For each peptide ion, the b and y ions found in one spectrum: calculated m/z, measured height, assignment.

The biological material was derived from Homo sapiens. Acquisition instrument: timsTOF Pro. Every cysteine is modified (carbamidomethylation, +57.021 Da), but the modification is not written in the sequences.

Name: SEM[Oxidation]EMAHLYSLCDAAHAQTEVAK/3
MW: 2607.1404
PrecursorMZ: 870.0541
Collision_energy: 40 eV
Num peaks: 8
442.235 916 y8²⁺
675.367 724 y6
695.237 408 b6
746.404 999 y7
832.391 549 y15²⁺
957.462 649 y17²⁺
992.981 666 y18²⁺
1231.525 774 b22²⁺

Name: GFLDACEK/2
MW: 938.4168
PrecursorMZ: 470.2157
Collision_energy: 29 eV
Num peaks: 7
276.155 366 y2
318.181 384 b3
436.186 710 y3
507.223 999 y4
622.250 721 y5
664.276 88 b6
735.334 940 y6

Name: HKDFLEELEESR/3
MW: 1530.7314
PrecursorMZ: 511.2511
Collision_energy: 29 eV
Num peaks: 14
262.151 409 y2
385.695 471 b6²⁺
391.194 40 y3
520.236 426 y4
528.257 417 b4
576.283 462 y9²⁺
633.320 360 y5
641.341 417 b5
762.363 999 y6
770.383 355 b6
891.405 591 y7
899.426 253 b7
1012.510 306 b8
1151.558 204 y9

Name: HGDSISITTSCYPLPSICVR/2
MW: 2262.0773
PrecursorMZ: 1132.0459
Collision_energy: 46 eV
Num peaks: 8
397.147 509 b4
510.231 298 b5
597.263 577 b6
731.387 999 y6
811.394 586 b8
941.524 739 y8
1264.618 250 y10
1452.697 183 y12

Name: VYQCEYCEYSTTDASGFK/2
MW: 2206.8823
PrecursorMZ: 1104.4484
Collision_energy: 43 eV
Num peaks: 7
843.334 999 b6
913.426 338 y9
1003.365 345 b7
1076.490 345 y10
1205.532 216 y11
1528.626 323 y13
1657.669 230 y14

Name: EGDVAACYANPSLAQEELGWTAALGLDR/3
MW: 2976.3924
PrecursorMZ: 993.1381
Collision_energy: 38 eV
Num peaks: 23
403.230 728 y3
460.251 855 y4
543.241 602 b6
573.336 331 y5
644.373 644 y6
703.272 307 b7
715.410 470 y7
715.867 241 y13²⁺
779.897 193 y14²⁺
815.415 391 y15²⁺
816.457 144 y8
866.335 301 b8
937.372 999 b9
964.000 54 y18²⁺
1002.537 505 y9
1021.021 451 y19²⁺
1051.415 668 b10
1059.558 602 y10
1172.642 319 y11
1235.500 138 b12
1301.685 361 y12
1348.584 247 b13
1430.727 409 y13

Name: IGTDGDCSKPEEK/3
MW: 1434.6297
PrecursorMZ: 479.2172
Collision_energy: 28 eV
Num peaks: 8
387.187 854 b4
502.251 999 y4
525.232 954 y9²⁺
630.346 672 y5
633.269 990 y11²⁺
661.780 917 y12²⁺
717.378 654 y6
992.435 718 y8

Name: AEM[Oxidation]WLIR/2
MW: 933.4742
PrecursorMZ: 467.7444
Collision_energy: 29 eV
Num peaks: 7
288.203 538 y2
348.122 512 b3
401.287 634 y3
534.202 335 b4
587.366 999 y4
734.402 325 y5
863.444 238 y6

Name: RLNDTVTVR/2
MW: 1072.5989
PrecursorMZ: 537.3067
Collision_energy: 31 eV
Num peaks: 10
384.235 543 b3
499.262 913 b4
575.351 464 y5
600.310 999 b5
690.378 535 y6
699.378 590 b6
800.426 795 b7
804.421 417 y7
899.495 472 b8
917.505 212 y8